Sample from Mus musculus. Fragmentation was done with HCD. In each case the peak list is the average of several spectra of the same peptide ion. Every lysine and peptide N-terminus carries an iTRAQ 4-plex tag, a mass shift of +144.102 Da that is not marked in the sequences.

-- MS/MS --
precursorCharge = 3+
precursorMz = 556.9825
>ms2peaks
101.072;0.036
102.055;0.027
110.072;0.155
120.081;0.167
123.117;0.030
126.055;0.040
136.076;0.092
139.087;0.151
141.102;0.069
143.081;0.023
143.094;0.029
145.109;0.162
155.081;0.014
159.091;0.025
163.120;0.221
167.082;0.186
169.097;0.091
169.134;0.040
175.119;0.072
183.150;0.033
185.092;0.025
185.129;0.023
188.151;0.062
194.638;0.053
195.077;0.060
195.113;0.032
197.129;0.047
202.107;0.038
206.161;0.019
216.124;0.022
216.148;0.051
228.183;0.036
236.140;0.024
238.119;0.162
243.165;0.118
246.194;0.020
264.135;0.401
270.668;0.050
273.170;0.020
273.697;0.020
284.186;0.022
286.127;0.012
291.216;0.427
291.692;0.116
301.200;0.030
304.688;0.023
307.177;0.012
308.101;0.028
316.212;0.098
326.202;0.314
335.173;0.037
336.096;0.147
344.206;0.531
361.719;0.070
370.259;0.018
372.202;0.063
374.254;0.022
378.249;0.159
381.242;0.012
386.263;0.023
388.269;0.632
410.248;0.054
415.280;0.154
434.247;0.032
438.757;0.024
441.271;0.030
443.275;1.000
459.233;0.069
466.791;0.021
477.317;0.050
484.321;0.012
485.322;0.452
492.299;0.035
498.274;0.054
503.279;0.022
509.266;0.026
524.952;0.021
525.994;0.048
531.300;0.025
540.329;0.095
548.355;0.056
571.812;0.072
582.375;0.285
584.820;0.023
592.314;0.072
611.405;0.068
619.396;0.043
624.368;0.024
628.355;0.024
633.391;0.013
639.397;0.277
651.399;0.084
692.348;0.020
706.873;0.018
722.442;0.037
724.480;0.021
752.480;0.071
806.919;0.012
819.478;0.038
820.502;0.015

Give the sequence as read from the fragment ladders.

A precursor at m/z 556.9825 with charge 3+ means a neutral mass of 1667.926 Da.

Reading the y ions from the C-terminus, with water plus a proton (19.018) as the start:
y1 291.216: +272.198 = K(+144.10)
y2 388.269: +97.053 = P
y3 485.322: +97.053 = P
y4 582.375: +97.053 = P
Gap between the last y ion and the whole peptide (MH+): 1086.56 = a gap, not read here

b series, read from the N-terminus, starting from a proton (1.007):
b1 216.148: +215.141 = A with the terminal +144.10
b2 273.170: +57.022 = G
b3 344.206: +71.036 = A
b4 443.275: +99.069 = V
b5 540.329: +97.054 = P
b6 639.397: +99.068 = V
b7 752.480: +113.083 = L/I

b 752.480 plus y 582.375 differs from the neutral mass plus two protons by 335.09 = a gap, not read here

Together the steps give AGAVPVL[gap 335.09]PPPK, with each open stretch written as its mass. I and L are not distinguished.

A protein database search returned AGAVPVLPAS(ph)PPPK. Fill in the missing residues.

Gap 335.09 -> PAS(ph) (335.088)
Its calculated mass is 1667.926 Da, and the precursor gives 1667.926.

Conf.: 99%
Marked peaks: 141.102 [internal-PA-CO]; 145.109 [cleaved tag]; 169.097 [internal-PA]; 169.134 [internal-VP-CO]; 188.151 [a1]; 194.638 [y2²⁺]; 195.113 [internal-PP]; 197.129 [internal-VP]; 216.148 [b1]; 243.165 [y3²⁺]; 273.170 [b2]; 291.216 [y1]; 291.692 [y4²⁺]; 316.212 [a3]; 336.096 [internal-PAS(ph)]; 344.206 [b3]; 361.719 [y6-H3PO4²⁺]; 370.259 [y2-H2O]; 388.269 [y2]; 410.248 [y7-H3PO4²⁺]; 415.280 [a4]; 443.275 [b4]; 459.233 [y7²⁺]; 466.791 [y8-H3PO4²⁺]; 485.322 [y3]; 540.329 [b5]; 582.375 [y4]; 611.405 [a6]; 639.397 [b6]; 651.399 [y5-H3PO4]; 722.442 [y6-H3PO4]; 724.480 [a7]; 752.480 [b7]